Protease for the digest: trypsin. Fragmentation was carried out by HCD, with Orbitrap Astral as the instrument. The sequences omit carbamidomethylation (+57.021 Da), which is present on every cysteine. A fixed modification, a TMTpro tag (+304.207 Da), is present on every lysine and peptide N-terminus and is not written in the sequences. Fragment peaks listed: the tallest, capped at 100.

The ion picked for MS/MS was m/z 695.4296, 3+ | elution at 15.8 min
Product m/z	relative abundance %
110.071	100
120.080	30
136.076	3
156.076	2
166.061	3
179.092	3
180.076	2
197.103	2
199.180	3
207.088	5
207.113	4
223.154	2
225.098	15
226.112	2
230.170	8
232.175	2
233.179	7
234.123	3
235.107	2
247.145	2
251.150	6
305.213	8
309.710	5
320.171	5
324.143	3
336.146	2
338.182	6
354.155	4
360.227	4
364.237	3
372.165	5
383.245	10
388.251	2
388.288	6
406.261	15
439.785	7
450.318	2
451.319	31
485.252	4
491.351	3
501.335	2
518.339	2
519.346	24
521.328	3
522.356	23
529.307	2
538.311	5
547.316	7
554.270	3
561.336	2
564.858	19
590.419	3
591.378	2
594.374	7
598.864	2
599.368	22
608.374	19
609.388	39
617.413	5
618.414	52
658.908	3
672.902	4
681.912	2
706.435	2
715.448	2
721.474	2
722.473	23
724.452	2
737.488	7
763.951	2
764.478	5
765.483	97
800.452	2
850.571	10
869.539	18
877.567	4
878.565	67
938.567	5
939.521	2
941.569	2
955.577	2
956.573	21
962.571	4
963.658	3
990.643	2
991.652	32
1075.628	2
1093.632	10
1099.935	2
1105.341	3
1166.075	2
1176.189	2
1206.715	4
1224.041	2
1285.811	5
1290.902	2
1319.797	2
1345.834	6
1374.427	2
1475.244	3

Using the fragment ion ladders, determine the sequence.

Given a precursor m/z of 695.4296 and a charge of 3+, the neutral mass equals 2083.267 Da.

Beginning at water plus a proton (19.018), read the y ions from the C-terminus:
y1 451.319: +432.301 = K(+304.21)
y2 522.356: +71.037 = A
y3 609.388: +87.032 = S
y4 722.473: +113.085 = L/I
y5 869.539: +147.066 = F
y6 956.573: +87.034 = S
y7 1093.632: +137.059 = H
y8 1206.715: +113.083 = L/I
y9 1319.797: +113.082 = L/I
Step from the last y ion to MH+: 764.48 = a gap (residues unknown)

b ladder (N-terminus first), start = proton (1.007):
b1 406.261: +405.254 = T with the terminal +304.21
b2 519.346: +113.085 = L/I
b3 618.414: +99.068 = V
b4 765.483: +147.069 = F
b5 878.565: +113.082 = L/I
b6 991.652: +113.087 = L/I

For the matched peptide, TIVFIIHSFLSAK, the calculated mass is 2083.269 Da. These steps cannot tell L from I.

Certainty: confident, 99%
Fragment matches: 110.07 = immonium H | 765.48 = b4 | 878.57 = b5 | 618.41 = b3 | 609.39 = y3 | 991.65 = b6 | 451.32 = y1 | 120.08 = immonium F | 519.35 = b2 | 522.36 = y2 | 722.47 = y4 | 599.37 = b8-H2O++ | 956.57 = y6 | 564.86 = b7++ | 608.37 = b8++ | 869.54 = y5 | 225.10 = int(HS) | 406.26 = b1 | 1093.63 = y7 | 850.57 = a5 | 305.21 = cleaved tag | 737.49 = a4 | 547.32 = y7++ | 251.15 = int(IH) | 338.18 = int(IHS) | 207.09 = int(HS-H2O) | 538.31 = y7-H2O++ | 938.57 = y6-H2O | 372.17 = int(HSF) | 320.17 = int(IHS-H2O) | 672.90 = b9-H2O++ | 1206.72 = y8 | 360.23 = int(IVF) | 207.11 = int(SF-CO) | 354.16 = int(HSF-H2O) | 485.25 = int(IHSF) | 963.66 = a6 | 590.42 = a3 | 491.35 = a2 | 364.24 = int(IIH) | 501.34 = b2-H2O | 1075.63 = y7-H2O | 235.11 = int(SF) | 681.91 = b9++ | 1319.80 = y9 | 223.15 = int(IH-CO) | 247.15 = int(VF) | 197.10 = int(HS-CO) | 591.38 = y3-H2O